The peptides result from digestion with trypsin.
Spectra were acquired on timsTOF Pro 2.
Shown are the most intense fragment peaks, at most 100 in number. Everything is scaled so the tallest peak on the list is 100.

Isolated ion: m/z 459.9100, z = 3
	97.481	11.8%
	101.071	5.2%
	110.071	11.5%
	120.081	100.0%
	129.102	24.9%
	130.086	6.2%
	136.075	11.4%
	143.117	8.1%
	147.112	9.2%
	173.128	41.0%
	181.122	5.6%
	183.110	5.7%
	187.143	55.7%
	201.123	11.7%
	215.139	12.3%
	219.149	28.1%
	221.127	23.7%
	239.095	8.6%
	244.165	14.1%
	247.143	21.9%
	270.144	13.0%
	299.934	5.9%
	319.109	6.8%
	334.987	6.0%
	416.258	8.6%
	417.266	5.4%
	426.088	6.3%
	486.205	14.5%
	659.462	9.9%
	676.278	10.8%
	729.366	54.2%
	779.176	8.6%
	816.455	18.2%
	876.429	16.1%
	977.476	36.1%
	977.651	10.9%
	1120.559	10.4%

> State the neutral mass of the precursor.
By the relation M = (m/z − 1.00728) × 3, M is 1376.708 Da.

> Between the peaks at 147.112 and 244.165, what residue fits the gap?
Subtraction gives 97.053, which matches the residue mass of proline (P) (97.053).

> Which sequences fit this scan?
LSSITFGGSFHPK, confident, 99%

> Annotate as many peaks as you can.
{"147.112": "y1+", "244.165": "y2+", "729.366": "y7+", "876.429": "y8+", "977.476": "y9+", "201.123": "b2+", "129.102": "y1-H2O+", "130.086": "y1-NH3+", "183.110": "b2-H2O+", "270.144": "b3-H2O+", "173.128": "a2+", "187.143": "IT-CO internal", "215.139": "IT internal", "110.071": "imm. H", "120.081": "imm. F"}

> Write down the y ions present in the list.
y1, y2, y7, y8 and y9.